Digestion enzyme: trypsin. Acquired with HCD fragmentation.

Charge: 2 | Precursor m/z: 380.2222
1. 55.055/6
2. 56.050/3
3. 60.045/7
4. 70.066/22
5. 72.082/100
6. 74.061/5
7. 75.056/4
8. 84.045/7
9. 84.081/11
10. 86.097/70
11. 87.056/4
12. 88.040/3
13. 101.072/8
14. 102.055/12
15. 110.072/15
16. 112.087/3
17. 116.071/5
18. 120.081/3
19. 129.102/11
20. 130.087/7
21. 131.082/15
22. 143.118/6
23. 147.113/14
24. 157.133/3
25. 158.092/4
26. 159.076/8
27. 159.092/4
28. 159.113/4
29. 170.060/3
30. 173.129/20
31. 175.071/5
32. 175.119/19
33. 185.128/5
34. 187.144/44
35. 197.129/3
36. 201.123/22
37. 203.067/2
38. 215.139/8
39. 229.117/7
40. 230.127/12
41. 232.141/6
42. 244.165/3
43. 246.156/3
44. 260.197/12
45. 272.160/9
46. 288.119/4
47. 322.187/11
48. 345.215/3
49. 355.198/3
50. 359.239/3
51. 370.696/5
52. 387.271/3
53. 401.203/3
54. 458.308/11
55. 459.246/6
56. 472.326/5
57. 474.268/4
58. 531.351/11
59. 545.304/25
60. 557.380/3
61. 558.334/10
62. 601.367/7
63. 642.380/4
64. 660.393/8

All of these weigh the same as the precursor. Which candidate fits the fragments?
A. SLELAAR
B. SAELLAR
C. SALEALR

Answer B: SAELLAR. Matched ions (b and y): 3 for A, 8 for B and 6 for C.

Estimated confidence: 0.98
Fragment annotation:
175.12	y1
246.16	y2
359.24	y3
472.33	y4
601.37	y5
159.08	b2
288.12	b3
401.20	b4
158.09	y1-NH3
60.05	a1
131.08	a2
84.05	imm. E-H2O
86.10	imm. L/I
102.06	imm. E
112.09	imm. R-NH3